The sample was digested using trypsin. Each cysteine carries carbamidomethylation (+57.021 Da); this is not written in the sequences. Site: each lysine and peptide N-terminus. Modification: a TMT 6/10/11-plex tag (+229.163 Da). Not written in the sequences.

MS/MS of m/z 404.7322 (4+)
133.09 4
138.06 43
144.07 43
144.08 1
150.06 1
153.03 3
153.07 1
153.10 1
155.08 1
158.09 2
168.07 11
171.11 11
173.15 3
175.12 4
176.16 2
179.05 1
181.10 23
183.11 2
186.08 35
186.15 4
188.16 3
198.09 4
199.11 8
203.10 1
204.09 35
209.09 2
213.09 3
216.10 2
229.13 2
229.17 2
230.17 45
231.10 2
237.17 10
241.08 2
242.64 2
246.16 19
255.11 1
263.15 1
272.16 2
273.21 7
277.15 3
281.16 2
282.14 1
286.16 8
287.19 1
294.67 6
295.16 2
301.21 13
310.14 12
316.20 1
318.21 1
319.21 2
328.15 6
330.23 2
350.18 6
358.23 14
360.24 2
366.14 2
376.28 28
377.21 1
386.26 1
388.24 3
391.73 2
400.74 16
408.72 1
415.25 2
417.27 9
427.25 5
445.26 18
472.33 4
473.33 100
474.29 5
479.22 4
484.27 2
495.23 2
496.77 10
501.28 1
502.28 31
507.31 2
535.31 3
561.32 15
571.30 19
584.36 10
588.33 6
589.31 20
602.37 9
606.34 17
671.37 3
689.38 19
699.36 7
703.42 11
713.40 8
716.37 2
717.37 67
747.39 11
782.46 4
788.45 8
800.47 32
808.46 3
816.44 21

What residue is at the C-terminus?
It is lysine (K).

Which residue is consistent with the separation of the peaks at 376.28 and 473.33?
The spacing comes out at 97.05. That corresponds to proline (P), residue mass 97.05.

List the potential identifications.
AGSGSQVPTEPK (confidence 0.99)

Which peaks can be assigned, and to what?
473.33 (y_2); 717.37 (b_6); 230.17 (intact tag); 800.47 (y_5); 502.28 (b_4); 376.28 (y_1); 181.10 (PT-H2O internal); 816.44 (b_7); 589.31 (b_5); 571.30 (b_5-H2O); 689.38 (a_6); 445.26 (b_3); 400.74 (y_5^2+); 561.32 (a_5); 358.23 (b_2); 301.21 (b_1); 310.14 (PTE-H2O internal); 171.11 (PT-CO internal); 703.42 (y_4); 237.17 (y_2^2+); 584.36 (y_3-H2O); 417.27 (a_3); 602.37 (y_3); 199.11 (PT internal); 788.45 (a_7); 273.21 (a_1); 699.36 (b_6-H2O); 328.15 (PTE internal); 427.25 (b_3-H2O); 474.29 (a_4); 198.09 (SQ-H2O internal); 782.46 (y_5-H2O); 213.09 (TE-H2O internal); 808.46 (precursor^2+); 330.23 (a_2); 484.27 (b_4-H2O); 391.73 (y_5-H2O^2+); 216.10 (SQ internal); 231.10 (TE internal); 203.10 (TE-CO internal)

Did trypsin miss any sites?
None present.

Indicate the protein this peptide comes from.
Syndecan-4 (SDC4, P31431), residues 93 to 104.